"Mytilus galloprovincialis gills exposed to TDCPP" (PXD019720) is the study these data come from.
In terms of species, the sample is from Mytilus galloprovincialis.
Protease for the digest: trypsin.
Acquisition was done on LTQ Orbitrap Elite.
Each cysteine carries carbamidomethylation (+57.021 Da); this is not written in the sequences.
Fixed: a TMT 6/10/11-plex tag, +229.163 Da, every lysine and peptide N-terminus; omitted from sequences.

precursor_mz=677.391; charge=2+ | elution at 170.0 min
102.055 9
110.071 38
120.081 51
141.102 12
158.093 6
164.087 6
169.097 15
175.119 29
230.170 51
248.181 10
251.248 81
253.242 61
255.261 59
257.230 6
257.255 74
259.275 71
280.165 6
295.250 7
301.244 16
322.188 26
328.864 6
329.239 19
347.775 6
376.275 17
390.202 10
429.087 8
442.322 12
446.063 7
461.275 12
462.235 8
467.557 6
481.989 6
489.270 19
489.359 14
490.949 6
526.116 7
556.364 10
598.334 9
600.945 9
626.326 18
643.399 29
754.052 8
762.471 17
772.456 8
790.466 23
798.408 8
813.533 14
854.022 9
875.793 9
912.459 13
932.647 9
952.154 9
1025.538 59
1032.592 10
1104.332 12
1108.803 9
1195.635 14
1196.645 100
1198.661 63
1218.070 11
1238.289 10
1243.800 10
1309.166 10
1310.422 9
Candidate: VINSFLEFR
ID confidence: 0.99
Lower-ranked matches: -
Modified residues: only the fixed ones | Formula: C61[13C]4H101N14[15N]O16 | Theoretical neutral mass: 1352.7655 Da | Intensity explained: 32% | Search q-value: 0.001 | Precursor neutral mass: 1352.767 Da
Annotation: immonium E at 102.055; immonium F at 120.081; y(1)-17 at 158.093; y(1) at 175.119; intact tag at 230.170; a(1) at 301.244; y(2) at 322.188; b(1) at 329.239; internal-FLE at 390.202; b(2) at 442.322; internal-INSF at 462.235; b(3) at 556.364; b(4) at 643.399; a(5) at 762.471; b(5)-18 at 772.456; b(5) at 790.466; y(6) at 798.408; y(7) at 912.459; y(8) at 1025.538; b(7) at 1032.592